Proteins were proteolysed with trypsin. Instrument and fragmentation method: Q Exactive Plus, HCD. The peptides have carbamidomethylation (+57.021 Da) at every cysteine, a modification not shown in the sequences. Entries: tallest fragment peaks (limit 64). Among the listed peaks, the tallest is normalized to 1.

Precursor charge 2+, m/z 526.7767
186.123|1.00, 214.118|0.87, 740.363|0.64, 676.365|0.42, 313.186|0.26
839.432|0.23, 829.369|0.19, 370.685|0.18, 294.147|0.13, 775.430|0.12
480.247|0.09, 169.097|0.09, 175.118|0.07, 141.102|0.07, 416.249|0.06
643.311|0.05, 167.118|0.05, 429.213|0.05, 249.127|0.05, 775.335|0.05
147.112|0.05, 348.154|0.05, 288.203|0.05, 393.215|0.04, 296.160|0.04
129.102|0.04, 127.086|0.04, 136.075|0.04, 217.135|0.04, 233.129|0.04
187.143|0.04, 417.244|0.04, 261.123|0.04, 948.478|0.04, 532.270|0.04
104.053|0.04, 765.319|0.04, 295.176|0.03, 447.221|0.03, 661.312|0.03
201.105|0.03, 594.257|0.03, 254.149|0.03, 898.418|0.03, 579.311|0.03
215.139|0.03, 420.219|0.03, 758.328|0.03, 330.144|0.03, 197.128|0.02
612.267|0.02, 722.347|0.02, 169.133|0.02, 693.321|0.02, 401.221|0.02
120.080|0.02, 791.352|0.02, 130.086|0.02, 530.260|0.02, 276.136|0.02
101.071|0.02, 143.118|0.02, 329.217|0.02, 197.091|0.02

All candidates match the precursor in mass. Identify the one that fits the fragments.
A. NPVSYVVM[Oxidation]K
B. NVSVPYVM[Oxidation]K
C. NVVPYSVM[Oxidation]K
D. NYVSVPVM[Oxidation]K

Option C. b and y ions matched: 3 for A, 6 for B, 11 for C and 6 for D.

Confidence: confident
Annotation: 147.112 is y1 +K, 294.147 is y2 +M[Oxidation], 393.215 is y3 +V, 480.247 is y4 +S, 643.311 is y5 +Y, 740.363 is y6 +P, 370.685 is y6++, 839.432 is y7 +V, 420.219 is y7++, 214.118 is b2 +NV, 313.186 is b3 +V, 129.102 is y1-H2O, 130.086 is y1-NH3, 276.136 is y2-H2O, 329.217 is y3-CH4SO, 416.249 is y4-CH4SO, 579.311 is y5-CH4SO, 676.365 is y6-CH4SO, 722.347 is y6-H2O, 775.430 is y7-CH4SO, 197.091 is b2-NH3, 295.176 is b3-H2O, 296.160 is b3-NH3, 186.123 is a2, 169.133 is internal VP-CO, 197.128 is internal VP, 233.129 is internal PY-CO, 261.123 is internal PY, 330.144 is internal PYS-H2O, 348.154 is internal PYS, 447.221 is internal VPYS, 594.257 is internal PYSVM[Oxidation], 104.053 is imm M, 136.075 is imm Y